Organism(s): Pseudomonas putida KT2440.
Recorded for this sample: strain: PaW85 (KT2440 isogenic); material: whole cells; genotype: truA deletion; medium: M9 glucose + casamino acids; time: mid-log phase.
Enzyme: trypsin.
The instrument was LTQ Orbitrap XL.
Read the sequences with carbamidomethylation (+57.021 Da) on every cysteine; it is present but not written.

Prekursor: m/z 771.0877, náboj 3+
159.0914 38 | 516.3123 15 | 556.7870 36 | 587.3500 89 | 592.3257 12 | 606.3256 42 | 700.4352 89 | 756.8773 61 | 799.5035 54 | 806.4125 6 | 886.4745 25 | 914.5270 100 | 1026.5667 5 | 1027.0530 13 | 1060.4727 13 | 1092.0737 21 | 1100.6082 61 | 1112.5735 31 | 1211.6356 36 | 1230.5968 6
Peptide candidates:
1. KMVERELPEVWDVLAEVIR 99%
Mods: none
Chemical formula: C104H171N27O30S
Backbone bonds with an ion: 10 of 18
Protein's organism: Pseudomonas putida
Order taken from the database: V3-L7, P8-E9, E16-R19
Peak identities: 914.5270 (y_8); 700.4352 (y_6); 587.3500 (y_5); 1100.6082 (y_9); 756.8773 (b_12(2+)); 799.5035 (y_7); 606.3256 (b_10(2+)); 159.0914 (W immonium); 556.7870 (b_9(2+)); 1211.6356 (b_10); 1112.5735 (b_9); 886.4745 (b_7); 1092.0737 (y_18(2+)); 516.3123 (y_4); 806.4125 (b_13(2+)); 1026.5667 (y_17(2+))